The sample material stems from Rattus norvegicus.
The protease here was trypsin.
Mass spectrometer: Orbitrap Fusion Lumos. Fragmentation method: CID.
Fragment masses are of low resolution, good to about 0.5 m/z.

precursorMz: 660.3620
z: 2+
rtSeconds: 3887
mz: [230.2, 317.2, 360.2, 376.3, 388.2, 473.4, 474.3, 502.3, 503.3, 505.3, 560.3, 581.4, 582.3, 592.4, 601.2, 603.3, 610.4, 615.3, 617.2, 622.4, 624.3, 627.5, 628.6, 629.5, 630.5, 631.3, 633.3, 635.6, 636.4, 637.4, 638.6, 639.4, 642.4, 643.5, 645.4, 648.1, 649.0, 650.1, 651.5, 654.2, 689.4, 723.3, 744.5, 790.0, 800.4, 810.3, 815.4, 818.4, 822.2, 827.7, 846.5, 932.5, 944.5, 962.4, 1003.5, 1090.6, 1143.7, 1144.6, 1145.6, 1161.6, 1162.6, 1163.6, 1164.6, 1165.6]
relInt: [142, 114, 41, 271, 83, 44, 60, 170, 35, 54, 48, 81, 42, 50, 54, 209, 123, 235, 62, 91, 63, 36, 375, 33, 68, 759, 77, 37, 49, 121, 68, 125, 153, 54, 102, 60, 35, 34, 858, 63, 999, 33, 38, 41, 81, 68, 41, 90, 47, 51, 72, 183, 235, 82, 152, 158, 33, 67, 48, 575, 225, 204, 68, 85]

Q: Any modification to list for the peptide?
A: Yes, it bears a TMT 6/10/11-plex tag on the N-terminus and a TMT 6/10/11-plex tag on K8.

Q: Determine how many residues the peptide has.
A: 8 amino acid residues.

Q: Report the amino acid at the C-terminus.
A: Residue: lysine (K).

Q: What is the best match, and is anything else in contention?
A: (+229.16)-SANEPSEK(+229.16) 0.99

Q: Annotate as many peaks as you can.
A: 376.3 -> y1; 505.3 -> y2; 592.4 -> y3; 689.4 -> y4; 818.4 -> y5; 932.5 -> y6; 1003.5 -> y7; 317.2 -> b1; 388.2 -> b2; 502.3 -> b3; 631.3 -> b4; 815.4 -> b6; 944.5 -> b7; 800.4 -> y5-H2O; 360.2 -> a2; 474.3 -> a3; 603.3 -> a4; 651.5 -> p-H2O^2; 503.3 -> b3 isotope